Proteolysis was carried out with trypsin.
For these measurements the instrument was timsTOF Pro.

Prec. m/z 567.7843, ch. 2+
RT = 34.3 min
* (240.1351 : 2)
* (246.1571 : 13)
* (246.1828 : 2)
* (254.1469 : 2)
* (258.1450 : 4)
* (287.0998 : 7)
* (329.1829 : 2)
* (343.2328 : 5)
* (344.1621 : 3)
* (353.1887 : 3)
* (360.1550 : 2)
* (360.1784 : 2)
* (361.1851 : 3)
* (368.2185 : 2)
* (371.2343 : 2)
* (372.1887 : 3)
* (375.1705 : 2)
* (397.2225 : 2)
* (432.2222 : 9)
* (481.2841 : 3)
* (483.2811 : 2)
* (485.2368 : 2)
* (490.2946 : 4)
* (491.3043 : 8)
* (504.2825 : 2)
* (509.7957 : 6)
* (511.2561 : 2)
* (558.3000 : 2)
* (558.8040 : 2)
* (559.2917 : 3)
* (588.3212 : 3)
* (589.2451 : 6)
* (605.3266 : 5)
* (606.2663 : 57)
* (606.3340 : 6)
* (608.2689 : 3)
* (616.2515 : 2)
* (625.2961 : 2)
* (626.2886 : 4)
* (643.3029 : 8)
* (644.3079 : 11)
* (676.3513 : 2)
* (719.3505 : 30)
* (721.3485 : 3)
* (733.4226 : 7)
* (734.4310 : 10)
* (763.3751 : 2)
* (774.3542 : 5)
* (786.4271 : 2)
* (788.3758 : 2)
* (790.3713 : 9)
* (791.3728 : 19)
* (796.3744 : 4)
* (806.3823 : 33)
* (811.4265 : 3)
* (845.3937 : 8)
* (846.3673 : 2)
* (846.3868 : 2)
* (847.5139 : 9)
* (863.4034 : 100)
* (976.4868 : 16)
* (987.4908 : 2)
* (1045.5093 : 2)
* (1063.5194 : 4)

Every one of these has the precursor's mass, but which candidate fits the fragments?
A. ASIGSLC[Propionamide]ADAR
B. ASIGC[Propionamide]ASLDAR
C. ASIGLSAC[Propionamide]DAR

Select A (ASIGSLC[Propionamide]ADAR). The number of matched b and y ions is 11 for A, 7 for B and 8 for C.

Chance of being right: 99%
Interpreted peaks: internal SIG-H2O (240.1351), y2 (246.1571), b3-H2O (254.1469), internal SIG (258.1450), b4 (329.1829), y6²⁺ (360.1784), y3 (361.1851), internal SLC[Propionamide] (375.1705), y4 (432.2222), y5-NH3 (589.2451), y5 (606.2663), y6 (719.3505), y7-H2O (788.3758), y7 (806.3823), y8-H2O (845.3937), y8 (863.4034), y9 (976.4868), y10-H2O (1045.5093), y10 (1063.5194)